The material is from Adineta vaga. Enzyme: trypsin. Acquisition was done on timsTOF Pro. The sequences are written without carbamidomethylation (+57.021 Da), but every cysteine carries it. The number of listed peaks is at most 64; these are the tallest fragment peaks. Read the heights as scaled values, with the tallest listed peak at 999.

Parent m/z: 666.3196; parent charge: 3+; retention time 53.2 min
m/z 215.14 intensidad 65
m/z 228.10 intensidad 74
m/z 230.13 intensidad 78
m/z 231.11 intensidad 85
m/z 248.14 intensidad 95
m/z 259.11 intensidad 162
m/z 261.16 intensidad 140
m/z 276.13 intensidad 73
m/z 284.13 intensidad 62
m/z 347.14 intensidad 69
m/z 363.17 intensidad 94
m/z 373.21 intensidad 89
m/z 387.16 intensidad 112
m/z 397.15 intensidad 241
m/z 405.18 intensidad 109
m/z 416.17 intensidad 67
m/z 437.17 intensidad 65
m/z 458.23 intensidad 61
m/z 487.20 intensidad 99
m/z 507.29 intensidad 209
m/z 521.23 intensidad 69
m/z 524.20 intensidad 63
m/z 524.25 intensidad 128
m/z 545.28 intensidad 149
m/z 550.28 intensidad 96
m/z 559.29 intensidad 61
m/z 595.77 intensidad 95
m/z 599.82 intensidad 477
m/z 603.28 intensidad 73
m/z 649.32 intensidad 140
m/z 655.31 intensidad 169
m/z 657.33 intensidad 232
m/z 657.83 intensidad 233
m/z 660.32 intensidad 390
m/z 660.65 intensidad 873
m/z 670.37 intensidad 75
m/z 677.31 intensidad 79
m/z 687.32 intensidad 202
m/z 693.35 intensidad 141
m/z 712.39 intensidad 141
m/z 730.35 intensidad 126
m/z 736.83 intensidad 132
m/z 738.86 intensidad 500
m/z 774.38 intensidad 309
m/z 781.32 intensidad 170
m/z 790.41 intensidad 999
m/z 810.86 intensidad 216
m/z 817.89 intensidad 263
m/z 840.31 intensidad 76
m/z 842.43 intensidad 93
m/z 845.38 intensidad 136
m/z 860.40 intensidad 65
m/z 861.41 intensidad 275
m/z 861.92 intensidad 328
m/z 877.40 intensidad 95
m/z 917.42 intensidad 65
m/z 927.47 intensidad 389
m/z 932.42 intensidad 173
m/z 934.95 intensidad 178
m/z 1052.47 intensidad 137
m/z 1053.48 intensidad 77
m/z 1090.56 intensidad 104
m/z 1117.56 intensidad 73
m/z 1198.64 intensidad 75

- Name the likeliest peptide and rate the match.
  QFSSAYDTGLHPADFVNK
Confidence: 0.99

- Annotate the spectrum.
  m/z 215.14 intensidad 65 n/a
m/z 228.10 intensidad 74 n/a
m/z 230.13 intensidad 78 n/a
m/z 231.11 intensidad 85 n/a
m/z 248.14 intensidad 95 a2
m/z 259.11 intensidad 162 b2-NH3
m/z 261.16 intensidad 140 y2
m/z 276.13 intensidad 73 b2
m/z 284.13 intensidad 62 int. PAD
m/z 347.14 intensidad 69 n/a
m/z 363.17 intensidad 94 b3
m/z 373.21 intensidad 89 n/a
m/z 387.16 intensidad 112 n/a
m/z 397.15 intensidad 241 n/a
m/z 405.18 intensidad 109 n/a
m/z 416.17 intensidad 67 n/a
m/z 437.17 intensidad 65 n/a
m/z 458.23 intensidad 61 n/a
m/z 487.20 intensidad 99 n/a
m/z 507.29 intensidad 209 y4
m/z 521.23 intensidad 69 b5
m/z 524.20 intensidad 63 n/a
m/z 524.25 intensidad 128 n/a
m/z 545.28 intensidad 149 n/a
m/z 550.28 intensidad 96 n/a
m/z 559.29 intensidad 61 n/a
m/z 595.77 intensidad 95 n/a
m/z 599.82 intensidad 477 y11 2+
m/z 603.28 intensidad 73 n/a
m/z 649.32 intensidad 140 n/a
m/z 655.31 intensidad 169 n/a
m/z 657.33 intensidad 232 y12 2+
m/z 657.83 intensidad 233 y12 2+ isotope
m/z 660.32 intensidad 390 precursor-H2O 3+
m/z 660.65 intensidad 873 precursor-NH3 3+
m/z 670.37 intensidad 75 n/a
m/z 677.31 intensidad 79 n/a
m/z 687.32 intensidad 202 n/a
m/z 693.35 intensidad 141 y6
m/z 712.39 intensidad 141 n/a
m/z 730.35 intensidad 126 y13-NH3 2+
m/z 736.83 intensidad 132 b14-H2O 2+
m/z 738.86 intensidad 500 y13 2+
m/z 774.38 intensidad 309 y14 2+
m/z 781.32 intensidad 170 b7-H2O
m/z 790.41 intensidad 999 y7
m/z 810.86 intensidad 216 b15-NH3 2+
m/z 817.89 intensidad 263 y15 2+
m/z 840.31 intensidad 76 n/a
m/z 842.43 intensidad 93 n/a
m/z 845.38 intensidad 136 n/a
m/z 860.40 intensidad 65 b16-NH3 2+
m/z 861.41 intensidad 275 y16 2+
m/z 861.92 intensidad 328 y16 2+ isotope
m/z 877.40 intensidad 95 n/a
m/z 917.42 intensidad 65 b17-NH3 2+
m/z 927.47 intensidad 389 y8
m/z 932.42 intensidad 173 n/a
m/z 934.95 intensidad 178 y17 2+
m/z 1052.47 intensidad 137 b10-H2O
m/z 1053.48 intensidad 77 n/a
m/z 1090.56 intensidad 104 n/a
m/z 1117.56 intensidad 73 n/a
m/z 1198.64 intensidad 75 y11

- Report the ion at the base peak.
  The peak at m/z 790.41 is y7: the last 7 residues (PADFVNK), charge 1+.